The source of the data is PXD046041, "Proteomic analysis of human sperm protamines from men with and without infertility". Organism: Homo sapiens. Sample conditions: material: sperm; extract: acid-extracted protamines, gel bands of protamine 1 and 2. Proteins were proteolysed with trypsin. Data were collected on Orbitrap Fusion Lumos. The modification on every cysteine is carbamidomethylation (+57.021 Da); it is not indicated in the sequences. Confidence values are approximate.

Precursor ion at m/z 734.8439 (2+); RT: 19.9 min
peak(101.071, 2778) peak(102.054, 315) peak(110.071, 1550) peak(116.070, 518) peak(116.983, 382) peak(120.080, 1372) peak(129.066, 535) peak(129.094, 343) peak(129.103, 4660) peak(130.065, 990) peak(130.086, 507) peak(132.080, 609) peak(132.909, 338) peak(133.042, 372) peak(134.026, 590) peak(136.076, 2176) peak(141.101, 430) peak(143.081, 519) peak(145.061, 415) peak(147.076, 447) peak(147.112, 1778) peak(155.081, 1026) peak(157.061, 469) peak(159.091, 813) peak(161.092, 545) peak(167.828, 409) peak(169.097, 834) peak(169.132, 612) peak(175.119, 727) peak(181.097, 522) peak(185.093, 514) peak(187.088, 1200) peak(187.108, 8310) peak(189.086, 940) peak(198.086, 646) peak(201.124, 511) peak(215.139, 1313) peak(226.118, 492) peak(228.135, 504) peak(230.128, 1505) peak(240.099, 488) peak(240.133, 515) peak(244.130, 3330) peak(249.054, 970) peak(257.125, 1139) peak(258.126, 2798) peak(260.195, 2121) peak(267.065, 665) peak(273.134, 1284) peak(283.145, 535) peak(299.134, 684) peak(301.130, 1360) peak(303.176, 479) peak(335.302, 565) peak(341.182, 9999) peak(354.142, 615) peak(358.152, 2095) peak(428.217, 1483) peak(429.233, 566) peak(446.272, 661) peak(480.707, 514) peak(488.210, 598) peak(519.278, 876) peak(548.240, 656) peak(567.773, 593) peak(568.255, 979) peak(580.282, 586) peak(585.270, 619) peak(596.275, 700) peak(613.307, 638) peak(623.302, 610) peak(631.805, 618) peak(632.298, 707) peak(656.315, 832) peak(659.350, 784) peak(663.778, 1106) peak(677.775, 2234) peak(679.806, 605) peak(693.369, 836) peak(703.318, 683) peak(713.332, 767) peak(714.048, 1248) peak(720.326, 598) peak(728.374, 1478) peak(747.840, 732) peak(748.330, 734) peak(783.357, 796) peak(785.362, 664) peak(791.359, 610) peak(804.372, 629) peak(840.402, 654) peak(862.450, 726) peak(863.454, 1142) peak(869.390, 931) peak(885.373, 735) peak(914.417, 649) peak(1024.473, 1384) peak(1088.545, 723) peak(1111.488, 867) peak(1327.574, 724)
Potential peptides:
1) NWGVQAEQQSPGPA: 99%
Mods: none
Molecular formula: C63H93N19O22
Monoisotopic mass: 1467.6743 Da
Share of listed intensity explained: 34%
Backbone bonds with an ion: 8 of 13
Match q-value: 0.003
Protein: Ciliary microtubule associated protein 1B (CIMAP1B, A8MYP8)
Location: 129-142
Species: Homo sapiens
Order taken from the database: N1-W2, V4-A6, P13-A14
Peak assignments: 187.108: y2, 244.130: y3, 341.182: y4, 428.217: y5, 301.130: b2, 358.152: b3, 656.315: b6, 785.362: b7, 169.097: y2-H2O, 226.118: y3-H2O, 568.255: b5-NH3, 1111.488: b10-NH3, 273.134: a2, 101.071: immonium Q, 102.054: immonium E, 159.091: immonium W